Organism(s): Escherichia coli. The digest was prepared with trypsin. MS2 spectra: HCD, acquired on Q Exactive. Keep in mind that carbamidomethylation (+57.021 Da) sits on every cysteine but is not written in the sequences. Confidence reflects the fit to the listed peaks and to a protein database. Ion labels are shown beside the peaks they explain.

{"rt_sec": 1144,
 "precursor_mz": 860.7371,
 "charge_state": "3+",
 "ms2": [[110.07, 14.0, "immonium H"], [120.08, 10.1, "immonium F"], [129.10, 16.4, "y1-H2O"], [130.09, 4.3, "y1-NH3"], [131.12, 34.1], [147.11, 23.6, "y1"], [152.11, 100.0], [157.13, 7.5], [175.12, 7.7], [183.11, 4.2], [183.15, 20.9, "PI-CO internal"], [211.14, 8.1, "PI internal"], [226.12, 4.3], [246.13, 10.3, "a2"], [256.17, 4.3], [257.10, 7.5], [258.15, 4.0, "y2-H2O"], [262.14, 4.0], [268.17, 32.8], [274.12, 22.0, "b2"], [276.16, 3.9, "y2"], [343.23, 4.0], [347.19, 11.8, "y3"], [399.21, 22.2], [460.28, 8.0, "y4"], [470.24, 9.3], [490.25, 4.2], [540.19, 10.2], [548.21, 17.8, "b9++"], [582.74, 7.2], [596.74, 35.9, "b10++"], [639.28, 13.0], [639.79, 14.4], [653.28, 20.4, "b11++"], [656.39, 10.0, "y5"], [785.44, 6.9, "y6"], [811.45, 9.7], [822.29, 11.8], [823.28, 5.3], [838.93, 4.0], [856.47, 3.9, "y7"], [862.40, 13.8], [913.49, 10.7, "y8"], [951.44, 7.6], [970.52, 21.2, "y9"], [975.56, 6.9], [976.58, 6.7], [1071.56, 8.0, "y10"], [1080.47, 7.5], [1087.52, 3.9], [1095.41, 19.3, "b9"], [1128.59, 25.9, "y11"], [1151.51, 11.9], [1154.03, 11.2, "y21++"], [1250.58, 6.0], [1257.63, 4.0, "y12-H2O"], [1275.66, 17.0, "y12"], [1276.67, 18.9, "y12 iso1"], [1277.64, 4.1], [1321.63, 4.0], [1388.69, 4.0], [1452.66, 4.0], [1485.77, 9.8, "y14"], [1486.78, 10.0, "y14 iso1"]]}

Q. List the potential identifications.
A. ICSNCGHHEPIFGTGGAEK(cr)LAEK 90%

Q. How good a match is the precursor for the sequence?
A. Using the theoretical m/z of 860.7372, one obtains an error of -0.1 ppm.